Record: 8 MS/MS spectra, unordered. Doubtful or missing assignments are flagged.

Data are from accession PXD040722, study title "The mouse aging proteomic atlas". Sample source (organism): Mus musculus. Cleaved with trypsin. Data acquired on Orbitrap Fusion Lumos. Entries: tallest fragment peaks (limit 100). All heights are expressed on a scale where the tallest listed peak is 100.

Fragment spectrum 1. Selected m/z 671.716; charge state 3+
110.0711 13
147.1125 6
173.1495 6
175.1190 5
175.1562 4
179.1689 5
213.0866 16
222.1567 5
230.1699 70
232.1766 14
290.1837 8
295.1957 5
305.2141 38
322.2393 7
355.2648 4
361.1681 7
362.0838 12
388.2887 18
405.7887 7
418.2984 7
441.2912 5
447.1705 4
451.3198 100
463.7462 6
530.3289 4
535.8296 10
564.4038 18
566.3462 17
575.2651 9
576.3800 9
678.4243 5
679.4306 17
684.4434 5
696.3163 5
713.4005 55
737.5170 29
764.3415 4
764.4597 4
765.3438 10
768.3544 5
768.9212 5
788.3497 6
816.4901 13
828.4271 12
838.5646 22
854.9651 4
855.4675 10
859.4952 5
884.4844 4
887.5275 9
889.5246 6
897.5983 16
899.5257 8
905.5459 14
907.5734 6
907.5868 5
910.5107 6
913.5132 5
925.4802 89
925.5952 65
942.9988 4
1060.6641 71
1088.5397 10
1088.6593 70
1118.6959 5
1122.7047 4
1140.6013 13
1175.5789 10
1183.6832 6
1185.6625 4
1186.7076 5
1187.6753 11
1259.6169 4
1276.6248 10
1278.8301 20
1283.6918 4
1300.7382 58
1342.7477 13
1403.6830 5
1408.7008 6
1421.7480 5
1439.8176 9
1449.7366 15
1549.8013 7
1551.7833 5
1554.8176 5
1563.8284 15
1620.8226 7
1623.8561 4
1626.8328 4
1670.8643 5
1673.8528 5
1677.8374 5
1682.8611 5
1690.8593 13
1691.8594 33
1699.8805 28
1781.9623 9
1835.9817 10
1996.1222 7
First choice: [+304.2071]-K[+304.2071]TSYPDC[+45.9877]IK[+304.2071] (confidence 90%)
Ions assigned:
213.0866 → PD internal
305.2141 → intact tag
362.0838 → PDC[+45.9877] internal
451.3198 → y1
535.8296 → b4-H2O(2+)
564.4038 → y2
713.4005 → y3
737.5170 → b1
828.4271 → y4
838.5646 → b2
897.5983 → a3
907.5868 → b3-H2O
925.4802 → y5
925.5952 → b3
1060.6641 → a4
1088.5397 → y6
1088.6593 → b4
1175.5789 → y7
1276.6248 → y8
1300.7382 → b6
1421.7480 → a7
1449.7366 → b7

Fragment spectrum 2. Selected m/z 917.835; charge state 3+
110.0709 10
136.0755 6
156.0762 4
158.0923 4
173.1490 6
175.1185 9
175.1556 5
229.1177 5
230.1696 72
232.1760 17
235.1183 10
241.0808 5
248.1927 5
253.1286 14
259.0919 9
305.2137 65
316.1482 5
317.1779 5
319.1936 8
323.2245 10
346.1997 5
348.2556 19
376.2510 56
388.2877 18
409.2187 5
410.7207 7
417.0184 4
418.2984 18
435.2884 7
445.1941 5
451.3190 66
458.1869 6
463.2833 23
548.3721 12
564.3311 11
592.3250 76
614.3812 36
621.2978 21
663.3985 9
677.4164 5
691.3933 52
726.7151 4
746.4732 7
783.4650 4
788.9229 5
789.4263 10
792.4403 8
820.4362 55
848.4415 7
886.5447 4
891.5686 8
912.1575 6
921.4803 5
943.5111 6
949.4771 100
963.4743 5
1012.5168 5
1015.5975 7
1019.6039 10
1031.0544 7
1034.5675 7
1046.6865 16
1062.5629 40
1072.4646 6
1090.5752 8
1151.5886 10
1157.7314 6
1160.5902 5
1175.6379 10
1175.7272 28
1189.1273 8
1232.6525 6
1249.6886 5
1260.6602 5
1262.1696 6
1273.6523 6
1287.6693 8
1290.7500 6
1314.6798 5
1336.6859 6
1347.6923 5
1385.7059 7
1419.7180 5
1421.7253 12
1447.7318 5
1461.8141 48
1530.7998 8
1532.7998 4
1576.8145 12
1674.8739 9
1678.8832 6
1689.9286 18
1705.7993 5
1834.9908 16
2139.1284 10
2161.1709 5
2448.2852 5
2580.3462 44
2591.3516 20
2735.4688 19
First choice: [TMTpro]-ASEVEEILDGNDEK[TMTpro]YK[TMTpro] (confidence 99%)
Source protein: SWI/SNF-related matrix-associated actin-dependent regulator of chromatin subfamily B member 1 (Smarcb1, Q9Z0H3)
Ions assigned:
136.0755 → imm. Y
229.1177 → EV internal
241.0808 → EE-H2O internal
259.0919 → EE internal
305.2137 → intact tag
316.1482 → SEV internal
348.2556 → a1
376.2510 → b1
435.2884 → a2
445.1941 → SEVE internal
451.3190 → y1
463.2833 → b2
564.3311 → a3
592.3250 → b3
614.3812 → y2
663.3985 → a4
691.3933 → b4
788.9229 → y8(2+)
792.4403 → a5
820.4362 → b5
912.1575 → precursor-NH3(3+)
921.4803 → a6
949.4771 → b6
1031.0544 → y12(2+)
1034.5675 → a7
1046.6865 → y3
1062.5629 → b7
1175.6379 → b8
1175.7272 → y4
1290.7500 → y5
1347.6923 → b10
1461.8141 → y7
1689.9286 → y9
1705.7993 → b13

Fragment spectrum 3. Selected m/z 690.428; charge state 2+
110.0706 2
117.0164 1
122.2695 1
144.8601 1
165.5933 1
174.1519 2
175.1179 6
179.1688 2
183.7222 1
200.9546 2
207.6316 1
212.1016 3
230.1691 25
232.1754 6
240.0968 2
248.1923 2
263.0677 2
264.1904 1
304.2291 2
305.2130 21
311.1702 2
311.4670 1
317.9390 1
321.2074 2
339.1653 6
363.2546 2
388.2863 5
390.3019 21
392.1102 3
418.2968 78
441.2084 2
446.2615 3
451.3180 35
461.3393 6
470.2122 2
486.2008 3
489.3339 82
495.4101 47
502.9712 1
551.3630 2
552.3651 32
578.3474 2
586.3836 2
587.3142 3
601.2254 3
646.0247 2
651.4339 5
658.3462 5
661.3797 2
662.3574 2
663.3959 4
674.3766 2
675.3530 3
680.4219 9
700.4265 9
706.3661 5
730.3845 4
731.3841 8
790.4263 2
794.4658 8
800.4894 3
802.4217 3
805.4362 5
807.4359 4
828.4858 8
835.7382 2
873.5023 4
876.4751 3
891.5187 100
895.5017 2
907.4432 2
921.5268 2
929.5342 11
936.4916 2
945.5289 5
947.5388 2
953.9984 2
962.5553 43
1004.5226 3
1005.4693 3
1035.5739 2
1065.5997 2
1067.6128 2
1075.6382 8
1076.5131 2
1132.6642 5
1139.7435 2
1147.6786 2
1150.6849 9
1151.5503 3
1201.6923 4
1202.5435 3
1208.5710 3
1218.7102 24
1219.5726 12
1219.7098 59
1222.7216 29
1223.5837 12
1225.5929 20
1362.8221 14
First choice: [TMTpro]-LAPNQTK[TMTpro] (confidence 95%)
Source protein: Protein 4.1 (Epb41, P48193)
Ions assigned:
212.1016 → PN internal
305.2130 → intact tag
390.3019 → a1
418.2968 → b1
441.2084 → PNQT internal
446.2615 → y5(2+)
451.3180 → y1
461.3393 → a2
489.3339 → b2
552.3651 → y2
586.3836 → b3
663.3959 → y3-NH3
680.4219 → y3
700.4265 → b4
794.4658 → y4
800.4894 → a5
828.4858 → b5
873.5023 → y5-H2O
891.5187 → y5
929.5342 → b6
945.5289 → y6-NH3
962.5553 → y6

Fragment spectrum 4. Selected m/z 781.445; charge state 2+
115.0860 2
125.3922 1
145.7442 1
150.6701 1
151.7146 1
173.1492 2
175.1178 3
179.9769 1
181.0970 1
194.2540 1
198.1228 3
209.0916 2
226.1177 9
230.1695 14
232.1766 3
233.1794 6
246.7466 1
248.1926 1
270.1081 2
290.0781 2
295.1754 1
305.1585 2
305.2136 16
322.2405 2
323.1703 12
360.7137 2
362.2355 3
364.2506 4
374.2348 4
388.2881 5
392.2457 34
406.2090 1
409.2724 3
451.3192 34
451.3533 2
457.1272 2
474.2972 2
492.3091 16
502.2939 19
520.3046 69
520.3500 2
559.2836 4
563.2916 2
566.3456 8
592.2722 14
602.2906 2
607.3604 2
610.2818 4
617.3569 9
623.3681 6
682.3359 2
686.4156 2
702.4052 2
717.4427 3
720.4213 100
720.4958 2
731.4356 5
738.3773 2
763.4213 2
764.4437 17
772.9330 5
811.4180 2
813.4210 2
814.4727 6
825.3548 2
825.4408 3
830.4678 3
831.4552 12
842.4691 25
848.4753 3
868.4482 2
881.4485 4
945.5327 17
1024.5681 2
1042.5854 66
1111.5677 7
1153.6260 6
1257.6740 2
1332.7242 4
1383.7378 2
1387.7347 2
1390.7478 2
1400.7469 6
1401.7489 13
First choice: [TMTpro]-SQPPQPGDK[TMTpro] (confidence 99%)
Source protein: Disheveled-associated activator of morphogenesis 1 (Daam1, Q8BPM0)
Ions assigned:
198.1228 → QP-CO internal
226.1177 → QP internal
270.1081 → PGD internal
305.2136 → intact tag
323.1703 → QPP internal
360.7137 → y4(2+)
364.2506 → a1
392.2457 → b1
451.3192 → y1
492.3091 → a2
502.2939 → b2-H2O
520.3046 → b2
566.3456 → y2
592.2722 → PPQPGD internal
617.3569 → b3
623.3681 → y3
702.4052 → y4-H2O
720.4213 → y4
772.9330 → precursor-NH3(2+)
814.4727 → a5
825.4408 → b5-NH3
830.4678 → y5-H2O
831.4552 → y5-NH3
842.4691 → b5
848.4753 → y5
945.5327 → y6
1024.5681 → y7-H2O
1042.5854 → y7
1111.5677 → b8
1153.6260 → y8-NH3

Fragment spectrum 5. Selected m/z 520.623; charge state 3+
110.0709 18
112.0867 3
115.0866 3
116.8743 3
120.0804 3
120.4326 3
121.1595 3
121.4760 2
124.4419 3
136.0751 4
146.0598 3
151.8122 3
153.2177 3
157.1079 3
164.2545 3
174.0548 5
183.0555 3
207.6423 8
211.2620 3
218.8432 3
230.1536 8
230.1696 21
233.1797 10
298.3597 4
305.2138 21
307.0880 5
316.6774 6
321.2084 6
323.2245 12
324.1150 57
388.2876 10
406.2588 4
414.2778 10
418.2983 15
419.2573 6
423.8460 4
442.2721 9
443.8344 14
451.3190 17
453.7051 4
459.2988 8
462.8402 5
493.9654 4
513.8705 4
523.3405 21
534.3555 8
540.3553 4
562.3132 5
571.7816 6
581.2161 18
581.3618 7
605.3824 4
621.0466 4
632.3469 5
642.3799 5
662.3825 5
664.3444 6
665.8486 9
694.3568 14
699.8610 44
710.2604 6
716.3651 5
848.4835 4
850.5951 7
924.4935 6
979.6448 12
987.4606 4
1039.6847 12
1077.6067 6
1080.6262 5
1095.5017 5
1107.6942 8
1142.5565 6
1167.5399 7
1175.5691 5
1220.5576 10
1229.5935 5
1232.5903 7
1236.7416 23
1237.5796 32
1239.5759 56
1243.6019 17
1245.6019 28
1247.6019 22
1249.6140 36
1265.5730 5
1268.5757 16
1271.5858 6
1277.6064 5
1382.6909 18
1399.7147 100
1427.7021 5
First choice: [+304.2071]-LK[+304.2071]EQEC[+45.9877]R (confidence 90%)
Source protein: V-type proton ATPase subunit d 1 (Atp6v0d1, P51863)
Ions assigned:
112.0867 → imm. R-NH3
157.1079 → y1-H2O
305.2138 → intact tag
307.0880 → y2-NH3
324.1150 → y2
418.2983 → b1
571.7816 → y6(2+)
581.2161 → y4
710.2604 → y5
850.5951 → b2
979.6448 → b3
1107.6942 → b4
1142.5565 → y6
1236.7416 → b5

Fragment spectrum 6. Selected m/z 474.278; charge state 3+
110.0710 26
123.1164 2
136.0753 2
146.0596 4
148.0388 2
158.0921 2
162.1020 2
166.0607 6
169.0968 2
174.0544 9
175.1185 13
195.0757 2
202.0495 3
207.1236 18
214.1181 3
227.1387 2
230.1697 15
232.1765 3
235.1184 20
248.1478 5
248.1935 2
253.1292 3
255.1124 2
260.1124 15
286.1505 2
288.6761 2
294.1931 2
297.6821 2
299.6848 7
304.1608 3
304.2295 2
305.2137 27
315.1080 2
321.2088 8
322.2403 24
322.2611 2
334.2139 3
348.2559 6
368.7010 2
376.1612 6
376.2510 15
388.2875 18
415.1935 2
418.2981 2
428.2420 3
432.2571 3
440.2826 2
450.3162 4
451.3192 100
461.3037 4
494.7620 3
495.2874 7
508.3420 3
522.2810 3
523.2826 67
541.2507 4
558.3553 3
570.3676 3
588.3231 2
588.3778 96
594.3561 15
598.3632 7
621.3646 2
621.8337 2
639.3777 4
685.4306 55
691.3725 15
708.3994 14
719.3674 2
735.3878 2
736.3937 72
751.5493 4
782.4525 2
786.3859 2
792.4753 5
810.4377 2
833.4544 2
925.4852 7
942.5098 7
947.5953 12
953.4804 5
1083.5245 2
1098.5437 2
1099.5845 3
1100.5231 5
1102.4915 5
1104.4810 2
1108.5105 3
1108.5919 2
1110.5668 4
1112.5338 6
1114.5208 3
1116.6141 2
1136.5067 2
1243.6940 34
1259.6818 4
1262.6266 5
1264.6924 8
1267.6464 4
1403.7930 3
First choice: [TMTpro]-VGQM[Oxidation]PHK[TMTpro] (confidence 80%)
Ions assigned:
110.0710 → imm. H
305.2137 → intact tag
451.3192 → y1
461.3037 → b2
570.3676 → y2-H2O
588.3778 → y2
685.4306 → y3
708.3994 → a4
719.3674 → b4-NH3
736.3937 → b4
833.4544 → b5
953.4804 → b6-NH3

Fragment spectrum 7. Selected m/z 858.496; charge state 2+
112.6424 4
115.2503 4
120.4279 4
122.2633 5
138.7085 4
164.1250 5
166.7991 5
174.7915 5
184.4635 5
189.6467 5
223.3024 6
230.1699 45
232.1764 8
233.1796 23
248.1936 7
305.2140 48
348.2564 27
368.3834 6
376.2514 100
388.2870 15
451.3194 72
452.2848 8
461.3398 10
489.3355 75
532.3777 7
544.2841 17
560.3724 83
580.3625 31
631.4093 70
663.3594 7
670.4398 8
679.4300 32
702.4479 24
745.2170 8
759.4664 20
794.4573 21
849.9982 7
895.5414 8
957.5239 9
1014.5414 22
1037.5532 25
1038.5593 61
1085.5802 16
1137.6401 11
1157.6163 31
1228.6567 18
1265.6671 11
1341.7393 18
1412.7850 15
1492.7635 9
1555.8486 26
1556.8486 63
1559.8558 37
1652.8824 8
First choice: [TMTpro]-ALAAAGYDVEK[TMTpro] (confidence 99%)
Ions assigned:
305.2140 → intact tag
348.2564 → a1
376.2514 → b1
451.3194 → y1
461.3398 → a2
489.3355 → b2
532.3777 → a3
560.3724 → b3
580.3625 → y2
631.4093 → b4
679.4300 → y3
702.4479 → b5
759.4664 → b6
794.4573 → y4
957.5239 → y5
1014.5414 → y6
1037.5532 → b8
1085.5802 → y7
1265.6671 → b10

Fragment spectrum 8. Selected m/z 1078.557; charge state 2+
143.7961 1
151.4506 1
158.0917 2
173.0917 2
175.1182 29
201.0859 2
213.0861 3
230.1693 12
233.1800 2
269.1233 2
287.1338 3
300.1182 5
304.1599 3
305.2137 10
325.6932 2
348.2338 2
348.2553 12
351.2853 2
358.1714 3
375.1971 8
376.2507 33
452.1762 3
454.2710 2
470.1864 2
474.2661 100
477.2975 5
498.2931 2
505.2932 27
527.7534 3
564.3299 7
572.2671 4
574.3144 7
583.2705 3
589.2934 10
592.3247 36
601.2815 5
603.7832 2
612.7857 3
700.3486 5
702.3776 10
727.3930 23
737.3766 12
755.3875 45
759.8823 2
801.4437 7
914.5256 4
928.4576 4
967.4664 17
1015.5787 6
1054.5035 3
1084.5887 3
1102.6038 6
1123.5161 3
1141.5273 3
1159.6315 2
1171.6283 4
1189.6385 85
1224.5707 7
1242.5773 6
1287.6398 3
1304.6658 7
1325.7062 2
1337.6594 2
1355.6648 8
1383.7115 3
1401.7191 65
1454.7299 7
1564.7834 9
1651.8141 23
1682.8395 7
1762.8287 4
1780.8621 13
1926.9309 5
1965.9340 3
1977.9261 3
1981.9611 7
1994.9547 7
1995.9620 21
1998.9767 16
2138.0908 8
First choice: [TMTpro]-AESYPDSSTLVIDVAER (confidence 99%)
Source protein: Myosin-binding protein C, slow-type (Mybpc1, A0A571BEN1)
Ions assigned:
158.0917 → y1-NH3
173.0917 → AE-CO internal
175.1182 → y1
201.0859 → AE internal
213.0861 → PD internal
287.1338 → y2-NH3
300.1182 → PDS internal
304.1599 → y2
305.2137 → intact tag
348.2553 → a1
358.1714 → y3-NH3
375.1971 → y3
376.2507 → b1
474.2661 → y4
477.2975 → a2
505.2932 → b2
564.3299 → a3
572.2671 → y5-NH3
574.3144 → b3-H2O
589.2934 → y5
592.3247 → b3
601.2815 → PDSSTL internal
702.3776 → y6
727.3930 → a4
737.3766 → b4-H2O
755.3875 → b4
801.4437 → y7
914.5256 → y8
967.4664 → b6
1015.5787 → y9
1054.5035 → b7
1084.5887 → y10-H2O
1102.6038 → y10
1123.5161 → b8-H2O
1141.5273 → b8
1171.6283 → y11-H2O
1189.6385 → y11
1224.5707 → b9-H2O
1242.5773 → b9
1287.6398 → y12-NH3
1304.6658 → y12
1337.6594 → b10-H2O
1355.6648 → b10
1383.7115 → y13-H2O
1401.7191 → y13
1454.7299 → b11
1564.7834 → y14
1651.8141 → y15
1682.8395 → b13
1780.8621 → y16